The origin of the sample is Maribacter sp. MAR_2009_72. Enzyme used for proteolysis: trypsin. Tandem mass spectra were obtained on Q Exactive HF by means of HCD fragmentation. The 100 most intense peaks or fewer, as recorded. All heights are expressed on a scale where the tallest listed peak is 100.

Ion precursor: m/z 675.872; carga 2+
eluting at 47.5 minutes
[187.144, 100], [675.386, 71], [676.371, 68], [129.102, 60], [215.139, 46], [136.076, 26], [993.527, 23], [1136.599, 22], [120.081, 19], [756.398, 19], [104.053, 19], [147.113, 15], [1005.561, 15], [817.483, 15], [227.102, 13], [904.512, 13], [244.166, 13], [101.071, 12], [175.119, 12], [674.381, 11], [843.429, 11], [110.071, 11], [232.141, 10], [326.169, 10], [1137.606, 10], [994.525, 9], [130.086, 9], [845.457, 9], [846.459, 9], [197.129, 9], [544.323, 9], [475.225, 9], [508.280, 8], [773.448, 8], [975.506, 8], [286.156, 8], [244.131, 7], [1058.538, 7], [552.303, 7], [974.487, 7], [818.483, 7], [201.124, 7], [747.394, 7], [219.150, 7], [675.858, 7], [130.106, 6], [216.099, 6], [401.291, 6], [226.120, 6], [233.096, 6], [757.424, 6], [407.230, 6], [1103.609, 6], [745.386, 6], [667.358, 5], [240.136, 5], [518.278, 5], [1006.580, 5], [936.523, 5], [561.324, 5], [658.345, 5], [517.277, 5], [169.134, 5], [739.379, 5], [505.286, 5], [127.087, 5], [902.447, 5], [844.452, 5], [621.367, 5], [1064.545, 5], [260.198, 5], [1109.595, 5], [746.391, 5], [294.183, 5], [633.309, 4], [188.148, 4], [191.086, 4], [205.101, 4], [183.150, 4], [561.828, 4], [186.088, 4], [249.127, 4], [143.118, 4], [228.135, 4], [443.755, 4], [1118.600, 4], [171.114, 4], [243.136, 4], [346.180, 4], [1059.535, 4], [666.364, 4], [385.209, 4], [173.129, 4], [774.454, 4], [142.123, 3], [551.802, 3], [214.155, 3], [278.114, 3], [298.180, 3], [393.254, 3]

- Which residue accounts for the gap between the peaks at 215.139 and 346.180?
  The residue matching the gap of 131.041 is methionine (M), residue mass 131.040.

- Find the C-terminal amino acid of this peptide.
  K, that is, lysine.

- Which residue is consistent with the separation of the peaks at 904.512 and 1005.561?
  For a gap of 101.049, the match is threonine (T), with residue mass 101.048.

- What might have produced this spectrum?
  TIMTSPVITYPK 0.99

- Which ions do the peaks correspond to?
  immonium M = 104.053 | y1-H2O = 129.102 | y1-NH3 = 130.086 | y1-H2O 13C = 130.106 | immonium Y = 136.076 | y1 = 147.113 | a2 = 187.144 | a2 13C = 188.148 | b2-H2O = 197.129 | b2 = 215.139 | y2 = 244.166 | b3 = 346.180 | int(TSPV) = 385.209 | y3 = 407.230 | y8-H2O²⁺ = 443.755 | y4 = 508.280 | y5 = 621.367 | prec-NH3²⁺ = 667.358 | y7 = 817.483 | y7 13C = 818.483 | y8 = 904.512 | y9 = 1005.561 | y10-H2O = 1118.600 | y10 = 1136.599 | y10 13C = 1137.606